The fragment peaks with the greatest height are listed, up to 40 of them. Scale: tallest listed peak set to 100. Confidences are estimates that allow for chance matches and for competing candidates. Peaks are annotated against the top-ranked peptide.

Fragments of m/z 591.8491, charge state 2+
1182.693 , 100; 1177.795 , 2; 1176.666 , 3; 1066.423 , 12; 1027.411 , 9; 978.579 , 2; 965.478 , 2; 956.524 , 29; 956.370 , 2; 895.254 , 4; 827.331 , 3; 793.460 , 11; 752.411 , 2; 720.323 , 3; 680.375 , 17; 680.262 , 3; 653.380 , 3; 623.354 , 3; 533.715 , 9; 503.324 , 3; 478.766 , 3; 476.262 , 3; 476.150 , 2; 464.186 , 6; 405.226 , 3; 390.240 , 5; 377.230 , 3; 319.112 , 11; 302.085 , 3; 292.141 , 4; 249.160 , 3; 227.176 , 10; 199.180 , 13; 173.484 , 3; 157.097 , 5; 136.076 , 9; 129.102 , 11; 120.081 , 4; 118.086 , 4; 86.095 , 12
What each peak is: 118.086 = y1 | 623.354 = y6 | 680.375 = y7 | 793.460 = y8 | 956.524 = y9 | 478.766 = y9(2+) | 227.176 = b2 | 390.240 = b3 | 503.324 = b4 | 978.579 = b9 | 199.180 = a2 | 1182.693 = precursor | 292.141 = internal GPH | 405.226 = internal LGPH | 86.095 = Imm-L/I | 136.076 = Imm-Y
Leading candidate: LLYLGPHIASV
Certainty: 0.98
Modifications: none
Elemental formula: C57H91N13O14
Precursor error: +2.4 ppm
Organism: Homo sapiens
Neutral mass: 1181.684 Da

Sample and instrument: The sample was sourced from Homo sapiens. Conditions of this sample: run type: fraction series; strain: SK-N-MC expressing HLA-A*02:01; material: cells; health: Ewing sarcoma; treatment: untreated; extract: HLA class I peptides (bb7.2 immunoprecipitation); fraction: 9. Note that the peptides were measured with no protease digestion. Which instrument? Orbitrap Fusion.